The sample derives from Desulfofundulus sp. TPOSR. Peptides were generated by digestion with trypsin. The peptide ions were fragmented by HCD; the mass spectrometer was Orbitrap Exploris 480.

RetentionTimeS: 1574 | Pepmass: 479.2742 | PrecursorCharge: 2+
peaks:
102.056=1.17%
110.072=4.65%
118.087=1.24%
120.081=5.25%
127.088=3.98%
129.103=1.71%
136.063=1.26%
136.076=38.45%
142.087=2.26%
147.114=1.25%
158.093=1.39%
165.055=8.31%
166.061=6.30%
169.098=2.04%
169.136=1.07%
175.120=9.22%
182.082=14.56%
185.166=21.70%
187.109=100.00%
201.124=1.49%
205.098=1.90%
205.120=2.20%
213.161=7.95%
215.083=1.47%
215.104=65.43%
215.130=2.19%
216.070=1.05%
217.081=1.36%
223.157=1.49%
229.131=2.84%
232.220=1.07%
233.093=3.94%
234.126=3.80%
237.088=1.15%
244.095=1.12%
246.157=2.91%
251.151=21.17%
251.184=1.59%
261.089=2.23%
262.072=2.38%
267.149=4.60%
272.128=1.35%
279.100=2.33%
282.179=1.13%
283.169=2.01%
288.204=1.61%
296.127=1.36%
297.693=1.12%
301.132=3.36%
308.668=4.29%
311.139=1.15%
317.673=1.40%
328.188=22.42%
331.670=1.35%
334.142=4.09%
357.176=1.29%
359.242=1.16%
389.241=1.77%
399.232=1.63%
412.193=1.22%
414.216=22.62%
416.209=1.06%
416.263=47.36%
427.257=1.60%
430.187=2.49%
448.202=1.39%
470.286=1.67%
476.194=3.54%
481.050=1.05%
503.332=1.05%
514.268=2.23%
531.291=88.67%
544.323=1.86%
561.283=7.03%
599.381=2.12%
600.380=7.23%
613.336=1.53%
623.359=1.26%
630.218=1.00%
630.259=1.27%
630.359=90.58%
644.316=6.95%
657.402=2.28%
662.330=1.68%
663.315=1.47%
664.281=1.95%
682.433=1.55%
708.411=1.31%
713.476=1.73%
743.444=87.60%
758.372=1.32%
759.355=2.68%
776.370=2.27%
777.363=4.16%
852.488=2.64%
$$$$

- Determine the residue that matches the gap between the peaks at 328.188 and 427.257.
  A gap of 99.069 fits valine (V), residue mass 99.068.

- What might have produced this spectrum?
  * DVLVDGLAR | 0.99

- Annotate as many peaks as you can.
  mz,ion
158.093,y1-17
175.120,y1
185.166,int. VL-28
187.109,a2
213.161,int. VL
215.104,b2
229.131,y2-17
246.157,y2
272.128,int. VDG
328.188,b3
357.176,int. DGLA
359.242,y3
399.232,y4-17
416.263,y4
427.257,b4
514.268,y5-17
531.291,y5
613.336,y6-17
630.359,y6
743.444,y7

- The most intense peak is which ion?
  m/z 187.109 is due to a2, that is, the first 2 residues (DV), charge 1+, minus CO.